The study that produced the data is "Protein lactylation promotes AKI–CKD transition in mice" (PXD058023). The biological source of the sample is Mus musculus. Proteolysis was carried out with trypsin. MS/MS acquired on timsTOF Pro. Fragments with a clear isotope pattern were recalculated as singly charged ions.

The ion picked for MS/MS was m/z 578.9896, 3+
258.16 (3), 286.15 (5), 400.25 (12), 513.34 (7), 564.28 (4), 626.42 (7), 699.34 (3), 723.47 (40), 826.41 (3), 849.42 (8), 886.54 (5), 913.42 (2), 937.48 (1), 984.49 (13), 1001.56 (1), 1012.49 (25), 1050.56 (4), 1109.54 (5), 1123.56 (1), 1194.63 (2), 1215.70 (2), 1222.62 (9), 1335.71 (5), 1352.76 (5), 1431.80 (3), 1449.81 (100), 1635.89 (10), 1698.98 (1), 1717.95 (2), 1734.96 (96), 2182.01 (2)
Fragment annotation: 400.25 = y4+, 513.34 = y5+, 626.42 = y6+, 723.47 = y7+, 886.54 = y8+, 1001.56 = y9+, 1215.70 = y10+, 1352.76 = y11+, 1449.81 = y12+, 1635.89 = y13+, 286.15 = b2+, 849.42 = b6+, 1012.49 = b7+, 1109.54 = b8+, 1222.62 = b9+, 1335.71 = b10+, 1431.80 = y12-H2O+, 258.16 = a2+, 984.49 = a7+, 1194.63 = a9+, 1734.96 = prec+, 564.28 = internal PHK[+86.0368]D
Suggested sequence: VWPHK[+86.0368]DYPLIPVGK 0.90
Molecular formula: C85H127N19O20 | Precursor error: -2.0 ppm | Matched intensity: 95% | From protein: Catalase (Cat, P24270) | Taxon: Mus musculus | Measured neutral mass: 1733.947 Da | Residues the ladder does not order: P11-K14